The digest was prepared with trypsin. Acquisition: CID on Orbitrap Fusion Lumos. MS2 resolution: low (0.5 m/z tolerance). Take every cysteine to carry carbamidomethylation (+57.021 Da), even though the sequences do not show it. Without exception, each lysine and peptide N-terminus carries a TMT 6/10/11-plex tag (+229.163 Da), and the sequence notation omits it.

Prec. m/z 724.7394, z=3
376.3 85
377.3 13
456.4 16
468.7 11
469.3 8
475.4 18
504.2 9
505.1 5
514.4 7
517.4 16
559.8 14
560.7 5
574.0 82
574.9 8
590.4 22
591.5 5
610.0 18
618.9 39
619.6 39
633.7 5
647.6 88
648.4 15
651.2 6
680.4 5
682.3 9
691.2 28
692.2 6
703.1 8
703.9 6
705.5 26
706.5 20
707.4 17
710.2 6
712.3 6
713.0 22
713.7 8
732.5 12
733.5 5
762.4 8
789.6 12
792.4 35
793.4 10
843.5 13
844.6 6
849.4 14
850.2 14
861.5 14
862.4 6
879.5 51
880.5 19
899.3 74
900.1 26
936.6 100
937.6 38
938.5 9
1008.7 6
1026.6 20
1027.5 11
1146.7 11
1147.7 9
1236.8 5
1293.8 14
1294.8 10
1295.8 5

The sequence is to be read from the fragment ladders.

Given a precursor m/z of 724.7394 and a charge of 3+, the neutral mass equals 2171.196 Da.

Reading the y ions from the C-terminus, with water plus a proton (19.018) as the start:
y1 376.3: +357.3 = K(+229.16)
y2 475.4: +99.1 = V
y3 590.4: +115.0 = D
y4 705.5: +115.1 = D
y5 792.4: +86.9 = S
y6 879.5: +87.1 = S
y7 1026.6: +147.1 = F
y9 1236.8: +210.2 = a gap, perhaps L/I + P
Step from the final y ion to the whole peptide (MH+): 935.4 = an open gap

b series | from N-terminus | start H+ (1.007):
b2 456.4: +455.4 = a gap, perhaps E + P, or L/I + L/I, after taking off the terminal +229.16
b4 732.5: +276.1 = a gap, perhaps E + F, or E + M(+15.99), or L/I + Y
b5 789.6: +57.1 = G
b6 936.6: +147.0 = a mass that would fit F, or M(+15.99)
b8 1146.7: +210.1 = a gap, perhaps L/I + P
b9 1293.8: +147.1 = F

Reading, N- to C-terminus: <gap 455.4><gap 276.1>G<gap 147.0><gap 210.1>FSSDDVK (unresolved stretches are given as masses).

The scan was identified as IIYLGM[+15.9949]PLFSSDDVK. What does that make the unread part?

- [+229.1629]-II: calculated 455.331, observed 455.4
- YL: calculated 276.147, observed 276.1
- M[+15.9949]: calculated 147.035, observed 147.0
- PL: calculated 210.137, observed 210.1
Its calculated mass is 2171.195 Da, and the precursor gives 2171.196.

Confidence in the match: almost certain
Assigned peaks: y1 (376.3), y2 (475.4), y3 (590.4), y4 (705.5), y5 (792.4), y6 (879.5), y7 (1026.6), y9 (1236.8), y9(2+) (618.9), b2 (456.4), b4 (732.5), b5 (789.6), b6 (936.6), b7(2+) (517.4), b8 (1146.7), b8(2+) (574.0), b9 (1293.8), b9(2+) (647.6), b10(2+) (691.2), b13(2+) (849.4), b14(2+) (899.3), y6-H2O (861.5), y9-H2O(2+) (610.0), y1 M+1 (377.3), b4 M+1 (733.5), y5 M+1 (793.4), y6 M+1 (880.5), b6 M+1 (937.6), y7 M+1 (1027.5), b8 M+1 (1147.7), b9 M+1 (1294.8)